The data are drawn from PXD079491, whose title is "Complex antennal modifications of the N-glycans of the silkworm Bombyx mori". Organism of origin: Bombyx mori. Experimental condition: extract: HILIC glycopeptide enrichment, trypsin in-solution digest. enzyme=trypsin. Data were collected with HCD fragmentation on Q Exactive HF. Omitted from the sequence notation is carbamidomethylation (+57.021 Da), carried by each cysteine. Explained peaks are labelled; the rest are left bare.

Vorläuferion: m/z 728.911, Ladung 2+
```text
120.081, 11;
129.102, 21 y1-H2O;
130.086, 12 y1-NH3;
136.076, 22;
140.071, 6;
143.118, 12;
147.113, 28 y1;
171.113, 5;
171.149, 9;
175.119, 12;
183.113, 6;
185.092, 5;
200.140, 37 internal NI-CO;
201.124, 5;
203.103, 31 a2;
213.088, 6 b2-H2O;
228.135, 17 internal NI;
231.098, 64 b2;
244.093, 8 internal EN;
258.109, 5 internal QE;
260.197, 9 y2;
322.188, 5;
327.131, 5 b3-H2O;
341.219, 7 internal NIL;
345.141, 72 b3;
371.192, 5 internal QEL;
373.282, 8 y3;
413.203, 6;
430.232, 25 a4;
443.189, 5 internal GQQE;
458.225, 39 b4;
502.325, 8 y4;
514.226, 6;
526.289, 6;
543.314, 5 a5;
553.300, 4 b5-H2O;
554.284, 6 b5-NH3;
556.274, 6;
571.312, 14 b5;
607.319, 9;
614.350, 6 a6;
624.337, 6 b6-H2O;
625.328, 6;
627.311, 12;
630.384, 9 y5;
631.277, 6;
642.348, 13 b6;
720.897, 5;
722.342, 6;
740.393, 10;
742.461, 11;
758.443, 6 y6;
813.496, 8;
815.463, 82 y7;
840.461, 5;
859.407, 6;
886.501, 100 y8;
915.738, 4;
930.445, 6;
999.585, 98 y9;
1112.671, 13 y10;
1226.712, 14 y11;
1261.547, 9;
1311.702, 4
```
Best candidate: TENILAGQQELIK [firm]
Elemental formula: C63H109N17O22 | Monoisotopic mass: 1455.7933 Da | Matched intensity: 78% | Bond coverage: 11 of 12 | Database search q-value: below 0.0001